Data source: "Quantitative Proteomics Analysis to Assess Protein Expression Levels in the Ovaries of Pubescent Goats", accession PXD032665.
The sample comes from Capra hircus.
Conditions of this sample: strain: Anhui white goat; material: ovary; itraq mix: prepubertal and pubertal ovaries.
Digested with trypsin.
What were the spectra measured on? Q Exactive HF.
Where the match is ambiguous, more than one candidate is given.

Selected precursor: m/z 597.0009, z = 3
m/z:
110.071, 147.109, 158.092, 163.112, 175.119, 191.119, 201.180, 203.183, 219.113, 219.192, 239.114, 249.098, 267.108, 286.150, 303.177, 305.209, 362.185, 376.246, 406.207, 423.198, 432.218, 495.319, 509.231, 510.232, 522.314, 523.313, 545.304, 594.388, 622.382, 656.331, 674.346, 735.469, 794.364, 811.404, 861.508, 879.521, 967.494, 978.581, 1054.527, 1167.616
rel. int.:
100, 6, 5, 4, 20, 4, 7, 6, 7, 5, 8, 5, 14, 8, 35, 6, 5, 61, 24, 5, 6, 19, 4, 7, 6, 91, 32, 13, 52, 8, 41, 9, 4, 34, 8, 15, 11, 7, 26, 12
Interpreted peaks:
m/z 175.119: y1 +R
m/z 303.177: y2 +Q
m/z 432.218: y3 +E
m/z 545.304: y4 +L
m/z 674.346: y5 +E
m/z 811.404: y6 +H
m/z 406.207: y6 2+
m/z 967.494: y8 +GV
m/z 1054.527: y9 +S
m/z 1167.616: y10 +L
m/z 376.246: b1 +(+304.21)-A
m/z 523.313: b2 +F
m/z 622.382: b3 +V
m/z 735.469: b4 +L
m/z 879.521: b6 +SG
m/z 158.092: y1-NH3
m/z 286.150: y2-NH3
m/z 656.331: y5-H2O
m/z 861.508: b6-H2O
m/z 495.319: a2
m/z 594.388: a3
m/z 239.114: int. HE-CO
m/z 249.098: int. HE-H2O
m/z 267.108: int. HE
m/z 423.198: int. GVHE
m/z 509.231: int. HELE
m/z 110.071: immonium H
Likeliest peptide: (+304.21)-AFVLSGVHELEQR 99%
Formula: C73[13C]7H129N22[15N]O23 | Mass error: -1.6 ppm | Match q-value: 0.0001 | Measured neutral mass: 1787.981 Da | Order not fixed by the main ion series: none